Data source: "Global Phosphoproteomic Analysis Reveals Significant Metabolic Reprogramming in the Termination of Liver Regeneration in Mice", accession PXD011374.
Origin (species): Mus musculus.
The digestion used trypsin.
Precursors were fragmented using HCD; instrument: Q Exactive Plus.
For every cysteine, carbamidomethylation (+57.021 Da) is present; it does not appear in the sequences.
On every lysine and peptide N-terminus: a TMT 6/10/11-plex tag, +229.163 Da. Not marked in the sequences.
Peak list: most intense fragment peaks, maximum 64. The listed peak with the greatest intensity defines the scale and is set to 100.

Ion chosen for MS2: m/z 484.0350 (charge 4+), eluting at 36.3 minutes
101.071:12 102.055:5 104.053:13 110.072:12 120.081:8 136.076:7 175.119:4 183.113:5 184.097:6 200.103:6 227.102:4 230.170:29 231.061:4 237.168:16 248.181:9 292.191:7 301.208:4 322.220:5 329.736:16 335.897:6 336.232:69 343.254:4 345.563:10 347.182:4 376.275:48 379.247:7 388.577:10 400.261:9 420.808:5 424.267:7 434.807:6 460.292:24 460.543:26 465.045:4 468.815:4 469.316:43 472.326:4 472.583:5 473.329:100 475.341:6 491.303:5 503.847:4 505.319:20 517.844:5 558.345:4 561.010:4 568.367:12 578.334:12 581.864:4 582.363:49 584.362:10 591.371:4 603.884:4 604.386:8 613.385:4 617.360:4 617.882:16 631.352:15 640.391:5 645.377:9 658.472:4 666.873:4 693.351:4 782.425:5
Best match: AKPLS[+79.9663]PEAQPK
Conf.: 0.99
Modified residues: phosphorylation on S5
Formula: C76[13C]12H149N17[15N]3O25P
Theoretical neutral mass: 1932.1054 Da
Explained intensity: 50%
Bonds covered: 7 of 10
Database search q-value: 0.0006
Protein: RNA-binding protein 33 (Rbm33, Q9CXK9)
Precursor neutral mass: 1932.111 Da
Annotation:
  101.071 immonium Q
  102.055 immonium E
  200.103 AQ internal
  227.102 PE internal
  230.170 intact tag
  237.168 y(2)^2
  301.208 b(1)
  329.736 b(2)^2
  376.275 y(1)
  434.807 b(4)^2
  469.316 b(5)-98^2
  473.329 y(2)
  517.844 b(6)-98^2
  582.363 b(7)-98^2
  584.362 y(3)-17
  617.882 b(8)-98^2
  631.352 b(7)^2
  658.472 b(2)
  666.873 b(8)^2